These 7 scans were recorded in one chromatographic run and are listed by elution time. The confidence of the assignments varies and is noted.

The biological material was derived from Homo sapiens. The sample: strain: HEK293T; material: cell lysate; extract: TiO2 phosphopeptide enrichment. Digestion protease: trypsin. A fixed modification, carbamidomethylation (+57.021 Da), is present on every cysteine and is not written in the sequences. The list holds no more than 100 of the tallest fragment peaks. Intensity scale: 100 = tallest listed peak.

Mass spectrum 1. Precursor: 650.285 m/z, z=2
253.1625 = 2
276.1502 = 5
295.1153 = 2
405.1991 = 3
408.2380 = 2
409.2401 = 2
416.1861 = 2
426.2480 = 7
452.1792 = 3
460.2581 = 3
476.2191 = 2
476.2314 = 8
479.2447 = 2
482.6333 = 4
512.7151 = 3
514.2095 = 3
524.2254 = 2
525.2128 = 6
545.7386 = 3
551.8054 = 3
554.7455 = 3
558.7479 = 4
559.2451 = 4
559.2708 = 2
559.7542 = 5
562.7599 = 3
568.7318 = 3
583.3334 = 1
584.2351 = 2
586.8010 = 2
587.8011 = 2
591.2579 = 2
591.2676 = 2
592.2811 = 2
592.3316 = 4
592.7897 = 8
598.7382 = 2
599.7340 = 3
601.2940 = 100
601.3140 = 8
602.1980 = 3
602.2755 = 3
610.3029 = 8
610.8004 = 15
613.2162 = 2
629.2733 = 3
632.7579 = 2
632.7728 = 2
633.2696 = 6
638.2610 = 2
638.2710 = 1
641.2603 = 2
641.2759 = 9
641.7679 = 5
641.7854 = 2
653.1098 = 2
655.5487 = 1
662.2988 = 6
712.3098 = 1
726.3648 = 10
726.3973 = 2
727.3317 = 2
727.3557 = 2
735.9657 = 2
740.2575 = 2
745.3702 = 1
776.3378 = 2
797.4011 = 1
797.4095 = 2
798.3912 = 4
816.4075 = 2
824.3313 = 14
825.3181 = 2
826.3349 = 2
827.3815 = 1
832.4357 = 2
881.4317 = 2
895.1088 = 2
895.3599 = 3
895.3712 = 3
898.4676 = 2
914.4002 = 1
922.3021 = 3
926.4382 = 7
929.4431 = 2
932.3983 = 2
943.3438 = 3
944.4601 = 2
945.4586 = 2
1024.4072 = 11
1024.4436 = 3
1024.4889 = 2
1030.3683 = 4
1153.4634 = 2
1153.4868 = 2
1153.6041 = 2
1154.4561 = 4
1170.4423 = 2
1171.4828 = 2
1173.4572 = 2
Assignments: y2 +EK 276.15, y3 +E 405.20, y4 +A 476.23, y5 +D 591.26, y6 +A 662.30, y7 +N 776.34, y8 +S[Phospho] 943.34, y9 +S 1030.37, b4 524.23, b5 +N 638.26, b7 +AD 824.33, b8 +A 895.37, b9 +E 1024.41, b9 2+ 512.72, b10 +E 1153.46, y9-H3PO4 932.40, b2-NH3 253.16, b4-H3PO4 426.25, b7-H3PO4 726.36, b8-H3PO4 797.40, b9-H3PO4 926.44, parent-H3PO4 2+ 601.29, parent-H2O 2+ 641.28, parent-NH3 2+ 641.77
Peptide: LRSS[Phospho]NADAEEK (fair); or LRS[Phospho]SNADAEEK (speculative)
Positional isomers that this scan does not fully resolve.

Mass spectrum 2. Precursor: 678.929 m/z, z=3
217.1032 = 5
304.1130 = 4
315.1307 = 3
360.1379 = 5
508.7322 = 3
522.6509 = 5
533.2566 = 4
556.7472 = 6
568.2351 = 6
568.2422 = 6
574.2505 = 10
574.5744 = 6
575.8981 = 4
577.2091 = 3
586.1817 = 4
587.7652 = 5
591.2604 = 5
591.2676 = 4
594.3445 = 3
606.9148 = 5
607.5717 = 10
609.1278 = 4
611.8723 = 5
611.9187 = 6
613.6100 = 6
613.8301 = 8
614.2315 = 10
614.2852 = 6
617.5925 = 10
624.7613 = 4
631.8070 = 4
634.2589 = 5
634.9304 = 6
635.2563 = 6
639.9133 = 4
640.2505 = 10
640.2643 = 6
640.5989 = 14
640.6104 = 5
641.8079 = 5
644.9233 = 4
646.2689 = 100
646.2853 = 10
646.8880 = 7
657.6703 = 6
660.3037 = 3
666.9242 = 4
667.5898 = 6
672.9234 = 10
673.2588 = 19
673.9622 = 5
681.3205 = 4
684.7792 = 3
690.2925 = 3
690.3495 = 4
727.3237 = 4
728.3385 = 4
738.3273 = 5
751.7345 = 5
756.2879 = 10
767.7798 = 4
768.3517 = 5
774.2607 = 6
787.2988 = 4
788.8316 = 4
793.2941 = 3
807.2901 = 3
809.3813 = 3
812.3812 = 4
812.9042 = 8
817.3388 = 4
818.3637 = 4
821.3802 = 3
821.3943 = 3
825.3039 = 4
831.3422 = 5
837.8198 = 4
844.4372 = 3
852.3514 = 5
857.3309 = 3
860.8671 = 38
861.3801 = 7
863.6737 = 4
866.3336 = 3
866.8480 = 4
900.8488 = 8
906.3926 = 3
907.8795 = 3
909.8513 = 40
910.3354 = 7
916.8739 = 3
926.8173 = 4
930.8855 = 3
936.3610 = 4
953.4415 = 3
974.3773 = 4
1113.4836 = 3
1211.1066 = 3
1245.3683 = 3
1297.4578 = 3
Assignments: y6 756.29, y12 2+ 787.30, y13 2+ +T 837.82, y14 2+ +G 866.33, y15 2+ +S 909.85, y16 2+ +E 974.38, b3 +SES 304.11, b6 +GTD 577.21, b7 +L 690.29, b10 2+ +REH 556.75, b11 2+ +S[Phospho] 640.25, y7-H3PO4 825.30, y9-H2O 2+ 586.18, y13-H3PO4 2+ 788.83, y14-H3PO4 2+ 817.34, y14-H2O 2+ 857.33, y15-H3PO4 2+ 860.87, y15-H2O 2+ 900.85, b11-H3PO4 2+ 591.26, parent-H3PO4 3+ 646.27, parent-H2O 3+ 672.92, parent-H2O 3+ M+1 673.26
Peptide: SESGTDLREHS[Phospho]PSES[Phospho]EK (tentative); or SESGTDLREHS[Phospho]PS[Phospho]ESEK (tentative)
Positional isomers that this scan does not fully resolve.

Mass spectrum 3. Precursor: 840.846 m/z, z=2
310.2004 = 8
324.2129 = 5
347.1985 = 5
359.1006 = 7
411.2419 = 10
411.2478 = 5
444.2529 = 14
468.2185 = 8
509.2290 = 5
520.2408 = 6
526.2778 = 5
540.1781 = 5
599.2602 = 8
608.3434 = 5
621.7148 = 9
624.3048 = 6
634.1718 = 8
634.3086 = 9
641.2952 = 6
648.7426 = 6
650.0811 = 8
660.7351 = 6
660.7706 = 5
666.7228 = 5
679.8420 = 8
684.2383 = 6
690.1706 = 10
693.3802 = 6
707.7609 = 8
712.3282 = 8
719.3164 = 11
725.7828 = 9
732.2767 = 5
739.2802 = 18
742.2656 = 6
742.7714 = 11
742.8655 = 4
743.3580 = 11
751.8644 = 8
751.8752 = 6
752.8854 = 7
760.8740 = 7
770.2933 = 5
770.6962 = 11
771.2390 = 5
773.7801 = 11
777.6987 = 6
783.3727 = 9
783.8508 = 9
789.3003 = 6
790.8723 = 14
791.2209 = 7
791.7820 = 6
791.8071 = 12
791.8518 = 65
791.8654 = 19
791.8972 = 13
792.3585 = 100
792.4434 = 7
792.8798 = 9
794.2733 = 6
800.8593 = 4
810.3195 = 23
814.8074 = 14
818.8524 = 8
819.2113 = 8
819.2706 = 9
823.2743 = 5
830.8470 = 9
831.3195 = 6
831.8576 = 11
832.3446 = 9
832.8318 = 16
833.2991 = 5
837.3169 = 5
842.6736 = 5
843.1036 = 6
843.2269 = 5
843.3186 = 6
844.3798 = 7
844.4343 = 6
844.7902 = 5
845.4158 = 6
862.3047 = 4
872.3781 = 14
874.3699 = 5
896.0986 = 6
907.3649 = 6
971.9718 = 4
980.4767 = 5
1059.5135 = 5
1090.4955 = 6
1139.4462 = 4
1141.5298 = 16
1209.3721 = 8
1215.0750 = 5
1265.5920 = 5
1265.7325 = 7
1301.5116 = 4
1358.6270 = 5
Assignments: y3 +TAR 347.20, y4 +P 444.25, b4 509.23, b6 +DD 739.28, b7 +A 810.32, b8 +P 907.36, y8-H3PO4 844.43, b3-H2O 324.21, b4-H3PO4 411.25, b5-H3PO4 526.28, b6-H3PO4 641.30, b7-H3PO4 712.33, b10-H3PO4 1139.45, parent-H3PO4 2+ 791.85, parent-NH3 2+ 832.34, parent-H3PO4 2+ M+1 792.36
Peptide: RKGS[Phospho]DDAPYS[Phospho]PTAR (firm)

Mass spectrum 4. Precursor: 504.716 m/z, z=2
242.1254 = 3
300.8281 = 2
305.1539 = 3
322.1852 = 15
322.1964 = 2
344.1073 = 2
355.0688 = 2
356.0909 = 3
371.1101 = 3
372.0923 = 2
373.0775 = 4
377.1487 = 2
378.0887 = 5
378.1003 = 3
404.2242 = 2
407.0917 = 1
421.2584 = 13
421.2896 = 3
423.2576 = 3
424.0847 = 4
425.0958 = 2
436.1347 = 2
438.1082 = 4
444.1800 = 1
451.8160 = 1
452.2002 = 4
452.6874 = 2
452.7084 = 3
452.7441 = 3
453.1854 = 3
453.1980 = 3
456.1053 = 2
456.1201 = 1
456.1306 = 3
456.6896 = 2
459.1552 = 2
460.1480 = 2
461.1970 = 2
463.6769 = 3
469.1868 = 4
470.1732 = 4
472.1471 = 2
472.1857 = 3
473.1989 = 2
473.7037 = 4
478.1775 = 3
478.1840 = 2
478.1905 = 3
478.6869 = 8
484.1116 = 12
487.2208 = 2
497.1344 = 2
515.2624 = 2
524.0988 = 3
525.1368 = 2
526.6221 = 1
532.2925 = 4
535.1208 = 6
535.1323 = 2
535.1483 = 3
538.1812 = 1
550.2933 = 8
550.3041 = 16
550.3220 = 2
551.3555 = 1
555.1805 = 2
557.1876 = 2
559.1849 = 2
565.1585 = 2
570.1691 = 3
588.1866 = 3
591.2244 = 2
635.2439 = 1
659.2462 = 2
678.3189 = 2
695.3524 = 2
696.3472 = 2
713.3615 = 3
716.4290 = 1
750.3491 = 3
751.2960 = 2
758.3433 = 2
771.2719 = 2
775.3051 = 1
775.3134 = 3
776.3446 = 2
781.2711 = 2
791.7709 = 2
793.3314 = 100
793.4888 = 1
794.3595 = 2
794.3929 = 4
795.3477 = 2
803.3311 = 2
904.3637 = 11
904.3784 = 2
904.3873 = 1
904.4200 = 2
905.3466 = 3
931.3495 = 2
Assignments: y2 +FR 322.19, y3 +V 421.26, y4 +E 550.29, y5 +Y[Phospho] 793.33, y6 2+ +Q 461.20, y3-NH3 404.22, y4-H2O 532.29, y5-H2O 775.31, y6-NH3 904.36, y6-H2O 2+ 452.20, y6-NH3 2+ 452.69, b4-H2O 570.17, int. Y[Phospho]E-H2O 355.07, int. Y[Phospho]E 373.08, int. Y[Phospho]EV 472.15
Peptide: SQY[Phospho]EVFR (firm)

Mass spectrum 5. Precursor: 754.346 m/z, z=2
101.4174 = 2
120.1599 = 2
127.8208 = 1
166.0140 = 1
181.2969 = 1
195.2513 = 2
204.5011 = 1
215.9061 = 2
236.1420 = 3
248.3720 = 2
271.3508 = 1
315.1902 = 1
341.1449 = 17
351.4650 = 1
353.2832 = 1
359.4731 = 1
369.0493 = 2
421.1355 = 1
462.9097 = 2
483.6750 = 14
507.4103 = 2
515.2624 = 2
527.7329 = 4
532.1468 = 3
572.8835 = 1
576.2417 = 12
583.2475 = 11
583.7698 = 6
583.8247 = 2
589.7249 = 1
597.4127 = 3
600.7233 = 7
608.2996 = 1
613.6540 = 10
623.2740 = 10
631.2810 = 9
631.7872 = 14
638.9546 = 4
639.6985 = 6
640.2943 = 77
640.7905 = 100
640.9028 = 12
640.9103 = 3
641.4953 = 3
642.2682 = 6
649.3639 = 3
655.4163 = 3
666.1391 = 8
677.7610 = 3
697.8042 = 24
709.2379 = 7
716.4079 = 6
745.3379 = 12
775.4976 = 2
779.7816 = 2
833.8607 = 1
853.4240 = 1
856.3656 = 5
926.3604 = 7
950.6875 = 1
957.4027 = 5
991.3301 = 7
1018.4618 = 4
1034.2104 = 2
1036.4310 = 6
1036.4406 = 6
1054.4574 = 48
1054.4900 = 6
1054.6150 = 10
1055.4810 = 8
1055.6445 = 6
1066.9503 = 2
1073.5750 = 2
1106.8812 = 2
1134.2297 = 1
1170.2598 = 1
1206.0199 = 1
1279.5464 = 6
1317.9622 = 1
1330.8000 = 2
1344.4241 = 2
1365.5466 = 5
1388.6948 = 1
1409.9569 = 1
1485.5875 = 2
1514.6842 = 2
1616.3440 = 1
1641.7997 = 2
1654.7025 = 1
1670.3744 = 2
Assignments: y6 856.37, y7 +T 957.40, y8 +P 1054.46, y8 2+ 527.73, y10 +PQ 1279.55, y10 2+ 640.29, y11 2+ +D 697.80, y8-H2O 1036.44, y9-NH3 2+ 583.25, y10-H2O 2+ 631.28, y10-NH3 2+ 631.79, parent-H2O 2+ 745.34, int. DPQ 341.14, y10 2+ M+1 640.79
Peptide: IDPQPTSLEHY[Phospho]K (fair)

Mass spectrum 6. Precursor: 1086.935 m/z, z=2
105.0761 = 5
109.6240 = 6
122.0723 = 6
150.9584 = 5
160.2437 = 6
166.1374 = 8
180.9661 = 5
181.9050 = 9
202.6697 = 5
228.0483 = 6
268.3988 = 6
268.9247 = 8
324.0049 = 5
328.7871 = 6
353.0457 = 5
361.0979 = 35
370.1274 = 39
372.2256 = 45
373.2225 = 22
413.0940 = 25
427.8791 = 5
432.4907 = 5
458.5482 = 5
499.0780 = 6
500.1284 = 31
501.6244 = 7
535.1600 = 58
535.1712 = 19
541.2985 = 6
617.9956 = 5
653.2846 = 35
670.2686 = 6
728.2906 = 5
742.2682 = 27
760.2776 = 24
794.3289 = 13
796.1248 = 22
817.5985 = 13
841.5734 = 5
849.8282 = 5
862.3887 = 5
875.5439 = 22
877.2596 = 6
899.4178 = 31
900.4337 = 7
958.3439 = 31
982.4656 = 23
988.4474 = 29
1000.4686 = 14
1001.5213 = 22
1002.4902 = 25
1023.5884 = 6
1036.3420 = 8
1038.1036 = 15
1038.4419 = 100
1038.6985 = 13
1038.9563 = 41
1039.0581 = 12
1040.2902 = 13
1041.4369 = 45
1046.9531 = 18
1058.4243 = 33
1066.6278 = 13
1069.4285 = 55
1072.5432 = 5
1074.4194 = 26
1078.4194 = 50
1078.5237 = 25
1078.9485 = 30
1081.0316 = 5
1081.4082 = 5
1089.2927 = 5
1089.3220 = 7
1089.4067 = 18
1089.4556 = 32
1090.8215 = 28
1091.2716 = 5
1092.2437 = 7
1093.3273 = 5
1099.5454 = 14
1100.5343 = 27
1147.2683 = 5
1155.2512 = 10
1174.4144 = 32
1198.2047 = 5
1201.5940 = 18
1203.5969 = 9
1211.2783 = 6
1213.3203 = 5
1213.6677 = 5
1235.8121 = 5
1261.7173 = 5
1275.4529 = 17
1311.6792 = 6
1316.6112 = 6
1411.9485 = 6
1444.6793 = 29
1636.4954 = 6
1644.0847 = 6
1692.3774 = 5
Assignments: y3 +PQK 372.23, y7 899.42, y8 +T 1000.47, y9 +V 1099.55, y8-H2O 982.47, b5-H3PO4 535.16, b7-H3PO4 760.28, parent-NH3 2+ 1078.42
Peptide: S[Phospho]CSMSPQDTVTSYNYPQK (tentative); or SCSMS[Phospho]PQDTVTSYNYPQK (tentative)
Positional isomers that this scan does not fully resolve.

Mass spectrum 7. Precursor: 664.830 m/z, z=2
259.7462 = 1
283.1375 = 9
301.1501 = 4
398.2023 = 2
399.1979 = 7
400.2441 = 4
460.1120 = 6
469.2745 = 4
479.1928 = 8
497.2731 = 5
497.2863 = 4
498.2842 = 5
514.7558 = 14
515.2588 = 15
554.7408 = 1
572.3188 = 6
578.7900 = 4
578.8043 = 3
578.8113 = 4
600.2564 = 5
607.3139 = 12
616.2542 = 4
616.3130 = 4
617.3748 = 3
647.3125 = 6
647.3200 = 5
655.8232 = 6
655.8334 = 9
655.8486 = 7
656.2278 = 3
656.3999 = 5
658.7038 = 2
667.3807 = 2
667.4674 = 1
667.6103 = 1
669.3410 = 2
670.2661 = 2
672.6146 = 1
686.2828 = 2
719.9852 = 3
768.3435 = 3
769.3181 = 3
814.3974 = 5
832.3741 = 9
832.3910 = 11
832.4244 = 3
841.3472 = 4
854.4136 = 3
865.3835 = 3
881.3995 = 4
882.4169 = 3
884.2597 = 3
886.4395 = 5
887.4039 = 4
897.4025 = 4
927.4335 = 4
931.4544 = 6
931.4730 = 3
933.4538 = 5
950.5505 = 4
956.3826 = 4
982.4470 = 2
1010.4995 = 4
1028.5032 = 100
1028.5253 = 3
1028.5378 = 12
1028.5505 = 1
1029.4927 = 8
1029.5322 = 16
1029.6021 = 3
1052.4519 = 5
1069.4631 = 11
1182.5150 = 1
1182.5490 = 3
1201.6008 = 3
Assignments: y4 616.31, y6 +SE 832.39, y7 +V 931.45, y8 +P 1028.50, y8 2+ 514.76, y9 2+ +K 578.80, y10 2+ +G 607.31, b3 +DGK 301.15, b4 +P 398.20, b5 +V 497.27, b8 +SEY[Phospho] 956.38, b9 +I 1069.46, b10 +I 1182.55, y8-H2O 1010.50, b3-H2O 283.14, b9-NH3 1052.45, a5 469.27, parent-H2O 2+ 655.82, int. SEY[Phospho] 460.11, int. PVSEY[Phospho]I 769.32, y8 2+ M+1 515.26
Peptide: DGKPVSEY[Phospho]IIK (firm)